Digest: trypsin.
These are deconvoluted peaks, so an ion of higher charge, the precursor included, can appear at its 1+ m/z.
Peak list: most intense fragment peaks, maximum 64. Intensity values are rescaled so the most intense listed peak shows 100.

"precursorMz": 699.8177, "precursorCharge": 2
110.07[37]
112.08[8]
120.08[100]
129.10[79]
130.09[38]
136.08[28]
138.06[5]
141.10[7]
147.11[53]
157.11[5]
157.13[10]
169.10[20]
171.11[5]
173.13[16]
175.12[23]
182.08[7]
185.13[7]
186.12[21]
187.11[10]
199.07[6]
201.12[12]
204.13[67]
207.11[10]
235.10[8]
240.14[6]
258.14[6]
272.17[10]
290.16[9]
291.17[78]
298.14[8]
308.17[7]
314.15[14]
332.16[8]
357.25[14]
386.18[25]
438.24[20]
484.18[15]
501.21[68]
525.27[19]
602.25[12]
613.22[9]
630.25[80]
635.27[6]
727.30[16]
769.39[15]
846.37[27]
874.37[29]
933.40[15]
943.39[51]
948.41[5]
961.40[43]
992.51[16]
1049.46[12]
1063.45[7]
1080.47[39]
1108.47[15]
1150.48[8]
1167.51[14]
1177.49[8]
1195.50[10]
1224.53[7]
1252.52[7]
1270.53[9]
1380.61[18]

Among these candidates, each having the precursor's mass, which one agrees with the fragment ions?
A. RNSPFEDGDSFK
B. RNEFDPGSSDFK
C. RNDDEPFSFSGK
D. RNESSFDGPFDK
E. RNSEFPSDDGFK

(C)
Per candidate, the matched b and y ions number 3 for A, 2 for B, 15 for C, 2 for D and 3 for E.

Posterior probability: 99%
Annotation: 120.08 -> F immonium; 129.10 -> y1-H2O; 130.09 -> y1-NH3; 147.11 -> y1; 186.12 -> y2-H2O; 187.11 -> y2-NH3; 204.13 -> y2; 291.17 -> y3; 314.15 -> internal-PFS-H2O; 332.16 -> internal-PFS; 386.18 -> b3; 438.24 -> y4; 484.18 -> b4-NH3; 501.21 -> b4; 525.27 -> y5; 602.25 -> a5; 613.22 -> b5-NH3; 630.25 -> b5; 727.30 -> b6; 769.39 -> y7; 846.37 -> a7; 874.37 -> b7; 933.40 -> a8; 943.39 -> b8-H2O; 961.40 -> b8; 1080.47 -> a9; 1108.47 -> b9; 1167.51 -> a10; 1177.49 -> b10-H2O; 1195.50 -> b10; 1224.53 -> a11; 1252.52 -> b11